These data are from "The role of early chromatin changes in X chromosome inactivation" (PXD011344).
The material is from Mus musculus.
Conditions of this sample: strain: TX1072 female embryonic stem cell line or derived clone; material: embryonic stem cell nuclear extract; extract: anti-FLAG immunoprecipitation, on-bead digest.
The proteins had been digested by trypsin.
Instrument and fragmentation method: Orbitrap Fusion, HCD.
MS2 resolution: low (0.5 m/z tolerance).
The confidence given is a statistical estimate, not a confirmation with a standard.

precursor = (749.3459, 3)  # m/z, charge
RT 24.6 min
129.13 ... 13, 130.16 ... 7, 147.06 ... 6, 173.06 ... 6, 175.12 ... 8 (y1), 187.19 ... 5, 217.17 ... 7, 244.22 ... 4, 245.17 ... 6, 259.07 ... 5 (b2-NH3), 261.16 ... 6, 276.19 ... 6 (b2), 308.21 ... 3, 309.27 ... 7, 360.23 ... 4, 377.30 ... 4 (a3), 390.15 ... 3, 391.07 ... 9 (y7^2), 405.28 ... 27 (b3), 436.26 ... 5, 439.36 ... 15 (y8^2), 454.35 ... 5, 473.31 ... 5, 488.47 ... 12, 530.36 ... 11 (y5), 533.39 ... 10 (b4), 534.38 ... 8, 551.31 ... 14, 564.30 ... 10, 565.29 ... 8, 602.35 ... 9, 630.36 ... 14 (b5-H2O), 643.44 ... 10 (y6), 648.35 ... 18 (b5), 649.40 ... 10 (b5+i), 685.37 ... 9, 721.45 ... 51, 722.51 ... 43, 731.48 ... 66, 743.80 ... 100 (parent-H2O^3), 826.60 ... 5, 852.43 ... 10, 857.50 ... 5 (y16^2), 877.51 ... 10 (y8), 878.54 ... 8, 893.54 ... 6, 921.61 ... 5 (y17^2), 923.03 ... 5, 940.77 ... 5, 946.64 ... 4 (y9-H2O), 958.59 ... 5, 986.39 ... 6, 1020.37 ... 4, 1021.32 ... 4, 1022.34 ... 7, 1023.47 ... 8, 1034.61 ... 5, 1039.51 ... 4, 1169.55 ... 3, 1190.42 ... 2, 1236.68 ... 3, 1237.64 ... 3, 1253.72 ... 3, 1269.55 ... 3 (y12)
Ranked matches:
* QM[Oxidation]EKDETVSDCSPHIANIGR [99%]
PTMs: oxidation on M2 | Chemical formula: C90H148N28O35S2 | Calculated mass: 2245.0103 Da | Intensity explained: 39% | Bonds covered: 10 of 19 | From protein: F-actin-capping protein subunit beta (Capzb, P47757) | Residues: 196-215 | Measured neutral mass: 2245.016 Da | Order not shown by the fragments: Q1-M2, E6-V8, S9-S12, A16-G19